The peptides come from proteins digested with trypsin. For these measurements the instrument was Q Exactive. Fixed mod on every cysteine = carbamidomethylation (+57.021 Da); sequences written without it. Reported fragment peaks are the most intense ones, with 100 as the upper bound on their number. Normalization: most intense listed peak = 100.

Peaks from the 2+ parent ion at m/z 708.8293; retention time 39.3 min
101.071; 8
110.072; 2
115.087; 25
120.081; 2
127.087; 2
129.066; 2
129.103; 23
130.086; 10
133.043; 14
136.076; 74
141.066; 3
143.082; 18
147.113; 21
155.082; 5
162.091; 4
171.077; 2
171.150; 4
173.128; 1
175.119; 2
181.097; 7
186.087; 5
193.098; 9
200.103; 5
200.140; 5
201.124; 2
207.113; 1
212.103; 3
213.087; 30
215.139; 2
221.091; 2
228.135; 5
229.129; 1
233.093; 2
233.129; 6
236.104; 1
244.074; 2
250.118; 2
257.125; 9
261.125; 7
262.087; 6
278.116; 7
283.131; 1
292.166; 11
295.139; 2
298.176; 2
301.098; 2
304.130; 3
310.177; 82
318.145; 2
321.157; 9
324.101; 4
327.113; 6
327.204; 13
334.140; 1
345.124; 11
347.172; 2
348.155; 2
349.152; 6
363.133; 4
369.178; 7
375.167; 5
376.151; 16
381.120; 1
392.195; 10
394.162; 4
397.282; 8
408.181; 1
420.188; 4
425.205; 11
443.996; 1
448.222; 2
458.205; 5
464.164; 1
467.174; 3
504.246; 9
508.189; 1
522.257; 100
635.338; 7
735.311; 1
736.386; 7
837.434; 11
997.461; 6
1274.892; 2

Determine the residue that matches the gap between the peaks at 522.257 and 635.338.
Between the peaks lies a gap of 113.081, matching leucine or isoleucine (L/I), for which the residue mass is 113.084.

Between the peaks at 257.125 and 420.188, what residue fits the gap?
The step is 163.063; tyrosine (Y) has residue mass 163.063 and matches it.

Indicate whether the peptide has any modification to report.
No.

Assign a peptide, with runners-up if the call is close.
* AAGGYCTTIPDYK (0.99)

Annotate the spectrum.
* 101.071 = internal AG-CO
* 115.087 = a2
* 129.066 = internal AG
* 129.103 = y1-H2O
* 130.086 = y1-NH3
* 133.043 = imm(C(cam))
* 136.076 = imm(Y)
* 143.082 = b2
* 147.113 = y1
* 186.087 = internal AGG
* 193.098 = internal GY-CO
* 200.103 = b3
* 213.087 = internal PD
* 215.139 = internal TI
* 221.091 = internal GY
* 229.129 = a4
* 244.074 = internal CT-H2O
* 257.125 = b4
* 262.087 = internal CT
* 278.116 = internal GGY
* 292.166 = y2-H2O
* 310.177 = y2
* 324.101 = internal YC
* 345.124 = internal CTT-H2O
* 349.152 = internal AGGY
* 363.133 = internal CTT
* 376.151 = internal PDY
* 392.195 = a5
* 408.181 = y3-NH3
* 420.188 = b5
* 425.205 = y3
* 504.246 = y4-H2O
* 522.257 = y4
* 635.338 = y5
* 736.386 = y6
* 837.434 = y7
* 997.461 = y8

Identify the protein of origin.
M3 family oligoendopeptidase (HMPREF9195_00011, A0AA87THH3, Treponema medium), residues 330 to 342.

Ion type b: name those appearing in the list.
b2, b3, b4 and b5.

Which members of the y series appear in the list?
y1, y2, y3, y4, y5, y6, y7 and y8.